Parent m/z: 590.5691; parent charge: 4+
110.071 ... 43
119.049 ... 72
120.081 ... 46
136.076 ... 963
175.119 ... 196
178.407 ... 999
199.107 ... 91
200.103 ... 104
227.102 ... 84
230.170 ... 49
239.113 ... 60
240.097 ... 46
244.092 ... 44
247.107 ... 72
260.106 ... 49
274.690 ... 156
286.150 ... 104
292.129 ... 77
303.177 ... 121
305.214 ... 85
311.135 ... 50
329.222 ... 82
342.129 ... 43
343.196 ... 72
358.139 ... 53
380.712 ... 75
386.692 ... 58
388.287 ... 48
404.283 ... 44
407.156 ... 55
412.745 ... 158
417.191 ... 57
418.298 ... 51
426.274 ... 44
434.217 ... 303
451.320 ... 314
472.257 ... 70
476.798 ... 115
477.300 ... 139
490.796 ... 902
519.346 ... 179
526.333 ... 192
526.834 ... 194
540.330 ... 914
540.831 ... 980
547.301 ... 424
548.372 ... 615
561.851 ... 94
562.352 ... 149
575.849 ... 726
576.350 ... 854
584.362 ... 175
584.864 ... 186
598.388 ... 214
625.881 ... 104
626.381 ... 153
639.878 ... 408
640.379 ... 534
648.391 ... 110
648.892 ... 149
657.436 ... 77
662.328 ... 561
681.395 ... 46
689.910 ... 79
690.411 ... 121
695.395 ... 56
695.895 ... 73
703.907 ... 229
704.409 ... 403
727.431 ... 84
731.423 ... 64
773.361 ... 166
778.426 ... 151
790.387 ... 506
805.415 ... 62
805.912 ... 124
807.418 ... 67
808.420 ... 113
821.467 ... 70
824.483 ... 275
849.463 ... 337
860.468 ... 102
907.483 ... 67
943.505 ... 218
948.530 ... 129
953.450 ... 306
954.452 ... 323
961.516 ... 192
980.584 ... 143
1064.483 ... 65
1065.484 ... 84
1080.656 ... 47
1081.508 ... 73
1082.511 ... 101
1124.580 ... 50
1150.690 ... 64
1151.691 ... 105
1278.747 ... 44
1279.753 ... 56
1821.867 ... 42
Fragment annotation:
* 175.119 = y1
* 303.177 = y2
* 434.217 = y3
* 547.301 = y4
* 662.328 = y5
* 790.387 = y6
* 953.450 = y7
* 1081.508 = y8
* 657.436 = b3
* 329.222 = b3^2
* 426.274 = b5^2
* 980.584 = b6
* 490.796 = b6^2
* 540.330 = b7^2
* 1150.690 = b8
* 575.849 = b8^2
* 1278.747 = b9
* 639.878 = b9^2
* 703.907 = b10^2
* 849.463 = b12^2
* 286.150 = y2-NH3
* 417.191 = y3-NH3
* 773.361 = y6-NH3
* 386.692 = y6-H2O^2
* 1064.483 = y8-NH3
* 695.395 = b10-NH3^2
* 199.107 = int PE-CO
* 200.103 = int AQ
* 227.102 = int PE
* 244.092 = int QD
* 260.106 = int MQ
* 292.129 = int QY
* 407.156 = int YQD
* 136.076 = imm. Y
* 305.214 = intact tag
* 540.831 = b7^2 13C
* 576.350 = b8^2 13C
* 640.379 = b9^2 13C
* 695.895 = b10-NH3^2 13C
* 954.452 = y7 13C
* 1065.484 = y8-NH3 13C
* 1279.753 = b9 13C
Leading candidate: (tmtpro)-RPVPPEVAQQYQDIMQR, high
Elemental formula: C97[13C]7H168N28[15N]2O30S; Monoisotopic mass: 2358.2439 Da; Mass error: +1.4 ppm; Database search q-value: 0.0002; Protein match: Coiled-coil and C2 domain-containing protein 1A (CC2D1A, Q6P1N0); Protein positions: 870-886; Organism: Homo sapiens

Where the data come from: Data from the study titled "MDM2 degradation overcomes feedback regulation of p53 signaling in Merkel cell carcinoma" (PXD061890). The sample was obtained from Homo sapiens. Proteins were cut into peptides with trypsin. Measured on Orbitrap Fusion Lumos (HCD).